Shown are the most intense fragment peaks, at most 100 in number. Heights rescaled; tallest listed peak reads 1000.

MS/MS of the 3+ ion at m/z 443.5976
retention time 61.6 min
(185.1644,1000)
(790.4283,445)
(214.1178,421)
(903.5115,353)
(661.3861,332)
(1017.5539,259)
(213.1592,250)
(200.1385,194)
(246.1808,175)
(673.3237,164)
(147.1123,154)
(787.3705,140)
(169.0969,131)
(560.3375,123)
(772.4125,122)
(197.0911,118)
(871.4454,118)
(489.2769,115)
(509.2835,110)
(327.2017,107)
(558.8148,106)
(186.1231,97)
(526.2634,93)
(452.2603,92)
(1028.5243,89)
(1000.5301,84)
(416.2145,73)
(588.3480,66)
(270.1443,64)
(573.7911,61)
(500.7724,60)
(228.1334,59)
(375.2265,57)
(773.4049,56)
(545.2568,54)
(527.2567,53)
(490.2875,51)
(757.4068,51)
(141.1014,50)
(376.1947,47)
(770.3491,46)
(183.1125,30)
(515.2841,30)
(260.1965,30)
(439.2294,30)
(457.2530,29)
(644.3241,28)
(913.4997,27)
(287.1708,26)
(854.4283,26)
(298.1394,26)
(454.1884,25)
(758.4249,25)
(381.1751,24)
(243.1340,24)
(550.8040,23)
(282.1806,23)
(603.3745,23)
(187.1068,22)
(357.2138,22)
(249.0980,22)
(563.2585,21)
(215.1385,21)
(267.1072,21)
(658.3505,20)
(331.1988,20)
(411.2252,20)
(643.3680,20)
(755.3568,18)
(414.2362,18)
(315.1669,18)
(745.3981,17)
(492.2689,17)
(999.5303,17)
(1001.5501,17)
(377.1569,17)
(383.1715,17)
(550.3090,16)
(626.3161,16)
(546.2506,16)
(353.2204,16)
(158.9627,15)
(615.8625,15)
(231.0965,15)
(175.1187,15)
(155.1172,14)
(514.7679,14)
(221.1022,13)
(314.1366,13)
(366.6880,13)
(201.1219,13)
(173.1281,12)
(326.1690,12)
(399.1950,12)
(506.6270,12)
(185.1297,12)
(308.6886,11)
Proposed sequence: VIVNLETK[+57.0215]EVK
Confidence in the match: 90%
Formula: C59H105N15O19 | Monoisotopic mass: 1327.7711 Da | Precursor error: -0.1 ppm | Share of listed intensity explained: 68% | Bonds covered: 9 of 10 | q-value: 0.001 | Protein: Copper-containing nitrite reductase (B9G79_06270, A0A1Z3N6X4) | Protein positions: 54-64 | Observed mass: 1327.771 Da
Peak identities: 147.1123 = y1, 185.1644 = a2, 186.1231 = int VN-CO, 200.1385 = int NL-CO, 213.1592 = b2, 214.1178 = int VN, 215.1385 = int LE-CO, 228.1334 = int NL, 231.0965 = int ET, 243.1340 = int LE, 246.1808 = y2, 287.1708 = int TK[+57.0215], 315.1669 = int K[+57.0215]E, 327.2017 = int IVN, 331.1988 = y5++, 357.2138 = y3-H2O, 375.2265 = y3, 414.2362 = int K[+57.0215]EV, 416.2145 = int ETK[+57.0215], 452.2603 = y7++, 500.7724 = y8-NH3++, 509.2835 = y8++, 515.2841 = int TK[+57.0215]EV, 545.2568 = int ETK[+57.0215]E, 558.8148 = y9++, 560.3375 = y4, 661.3861 = y5, 772.4125 = y6-H2O, 773.4049 = y6-NH3, 790.4283 = y6, 903.5115 = y7, 1000.5301 = y8-NH3, 1017.5539 = y8

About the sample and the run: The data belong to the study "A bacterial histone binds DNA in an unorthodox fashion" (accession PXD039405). Conditions of this sample: organism: Bdellovibrio bacteriovorus; material: cells; extract: whole cell extract; method: Q Exactive, HCD, 120 min gradient. The proteins underwent trypsin digestion. Fragmentation by HCD.